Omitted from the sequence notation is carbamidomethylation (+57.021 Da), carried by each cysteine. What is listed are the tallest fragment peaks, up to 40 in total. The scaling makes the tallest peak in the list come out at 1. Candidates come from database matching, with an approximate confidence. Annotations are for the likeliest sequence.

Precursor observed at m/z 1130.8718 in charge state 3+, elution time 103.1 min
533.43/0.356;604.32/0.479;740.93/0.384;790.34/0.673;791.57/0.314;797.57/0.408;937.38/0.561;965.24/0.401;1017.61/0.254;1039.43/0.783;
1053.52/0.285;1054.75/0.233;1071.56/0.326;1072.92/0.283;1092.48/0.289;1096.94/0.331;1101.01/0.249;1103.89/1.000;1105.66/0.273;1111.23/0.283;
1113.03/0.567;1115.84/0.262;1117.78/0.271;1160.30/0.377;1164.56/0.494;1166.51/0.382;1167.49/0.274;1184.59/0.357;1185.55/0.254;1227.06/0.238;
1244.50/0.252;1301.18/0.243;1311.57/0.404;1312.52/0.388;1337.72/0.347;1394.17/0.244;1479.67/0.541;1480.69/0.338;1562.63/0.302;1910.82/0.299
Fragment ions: 533.43: y4 | 604.32: y5 +A | 790.34: y6 +W | 937.38: y7 +F | 1480.69: y12 | 740.93: y12++ | 1039.43: y18++ | 1103.89: y19++ +E | 1160.30: y20++ +L | 1071.56: b10 | 1184.59: b11 +L | 1910.82: b18 | 1301.18: b24++ | 1394.17: b25++ +W | 1053.52: b10-H2O | 1185.55: b11 isotope
Leading candidate: ATYATSDFTLLELNNAANPAFN(+0.98)LFWAGWDR [very weak]; ATYATSDFTLLELNN(+0.98)AANPAFNLFWAGWDR [very weak]; ATYATSDFTLLELN(+0.98)NAANPAFNLFWAGWDR [very weak]; ATYATSDFTLLELNNAAN(+0.98)PAFNLFWAGWDR [very weak]

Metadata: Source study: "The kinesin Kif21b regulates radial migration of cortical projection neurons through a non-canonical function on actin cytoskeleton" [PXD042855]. The sample is from Mus musculus. Sample conditions: material: brain cortex; time: embryonic day 18. The digest was prepared with trypsin. Spectra from Orbitrap Exploris 480, fragmentation method CID. Fragment tolerance: 0.5 m/z.